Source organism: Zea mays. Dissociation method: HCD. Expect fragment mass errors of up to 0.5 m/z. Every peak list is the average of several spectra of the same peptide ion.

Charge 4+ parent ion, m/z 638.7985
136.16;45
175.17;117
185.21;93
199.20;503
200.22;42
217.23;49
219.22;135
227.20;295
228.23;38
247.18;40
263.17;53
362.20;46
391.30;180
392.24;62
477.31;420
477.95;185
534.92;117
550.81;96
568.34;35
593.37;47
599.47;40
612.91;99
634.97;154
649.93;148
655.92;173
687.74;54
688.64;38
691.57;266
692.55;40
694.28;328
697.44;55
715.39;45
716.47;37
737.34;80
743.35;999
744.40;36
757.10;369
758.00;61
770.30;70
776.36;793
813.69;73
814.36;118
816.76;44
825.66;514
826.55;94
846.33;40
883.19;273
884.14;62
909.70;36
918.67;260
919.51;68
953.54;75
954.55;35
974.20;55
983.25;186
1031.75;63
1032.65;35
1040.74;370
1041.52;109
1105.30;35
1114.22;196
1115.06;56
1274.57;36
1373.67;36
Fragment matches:
175.17	y1
199.20	a2
227.20	b2
391.30	y3
392.24	y3 iso1
477.31	y8^2+
534.92	y9^2+
550.81	y14^3+
593.37	y5
599.47	y10^2+
612.91	y16^3+
634.97	y11^2+
649.93	y17-18^3+
655.92	y17^3+
691.57	y12^2+
694.28	y18^3+
743.35	b13^2+ or y19^3+
757.10	y13^2+
776.36	y20^3+
825.66	y14^2+
883.19	y15^2+
918.67	y16^2+
953.54	y8
954.55	y8 iso1
983.25	y17^2+
1040.74	y18^2+
1114.22	y19^2+
Suggested sequence: ILVFDEADHMLAEDGFRSDSER
ID confidence: 0.99
Alternatives: none found
Calculated mass: 2551.1649 Da | Order not fixed by the main ion series: G15-R17, S18-D19, S20-E21